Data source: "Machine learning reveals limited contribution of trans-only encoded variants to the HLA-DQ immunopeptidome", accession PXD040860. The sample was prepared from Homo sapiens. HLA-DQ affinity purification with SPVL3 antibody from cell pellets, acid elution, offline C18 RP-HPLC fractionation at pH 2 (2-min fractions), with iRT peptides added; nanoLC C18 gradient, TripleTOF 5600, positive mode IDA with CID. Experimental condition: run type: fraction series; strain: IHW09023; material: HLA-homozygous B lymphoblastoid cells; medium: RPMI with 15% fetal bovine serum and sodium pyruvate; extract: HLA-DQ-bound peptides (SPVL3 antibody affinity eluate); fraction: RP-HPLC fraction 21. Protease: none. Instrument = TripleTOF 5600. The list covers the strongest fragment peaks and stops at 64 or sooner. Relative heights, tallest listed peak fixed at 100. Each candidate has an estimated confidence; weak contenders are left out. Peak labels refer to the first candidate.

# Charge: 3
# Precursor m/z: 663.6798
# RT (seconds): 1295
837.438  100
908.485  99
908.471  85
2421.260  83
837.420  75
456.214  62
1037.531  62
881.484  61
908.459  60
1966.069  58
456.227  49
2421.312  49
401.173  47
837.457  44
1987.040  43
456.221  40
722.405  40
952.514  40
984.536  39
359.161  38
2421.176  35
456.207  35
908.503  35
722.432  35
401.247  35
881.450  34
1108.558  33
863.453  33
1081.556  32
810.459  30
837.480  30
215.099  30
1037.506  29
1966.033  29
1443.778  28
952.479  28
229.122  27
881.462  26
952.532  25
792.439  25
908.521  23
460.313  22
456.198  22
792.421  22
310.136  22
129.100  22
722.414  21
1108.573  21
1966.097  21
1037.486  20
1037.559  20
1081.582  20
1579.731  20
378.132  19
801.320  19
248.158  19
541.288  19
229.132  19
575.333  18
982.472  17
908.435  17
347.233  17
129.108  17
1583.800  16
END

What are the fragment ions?
y2 (248.158) | y3 (347.233) | y4 (460.313) | y5 (575.333) | y6 (722.405) | y7 (837.438) | y8 (908.471) | y9 (1037.506) | y10 (1108.558) | b2 (215.099) | b9 (881.462) | b10 (952.514) | b11 (1081.556) | b11(2+) (541.288) | b8-H2O (792.421) | b9-H2O (863.453) | internal DFD (378.132) | internal PSAAE (456.207)

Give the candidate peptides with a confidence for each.
VDVKPSPSAAEADFDIVTK [near certain]

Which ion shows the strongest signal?
The peak at m/z 837.438 comes from y7, that is, the last 7 residues (DFDIVTK), charge 1+.

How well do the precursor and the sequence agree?
Since the calculated m/z is 663.6774, the error works out to +3.7 ppm.

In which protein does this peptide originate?
Tax1-binding protein 1 (TAX1BP1, Q86VP1), residues 503 to 521.

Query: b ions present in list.
b2, b9, b10 and b11.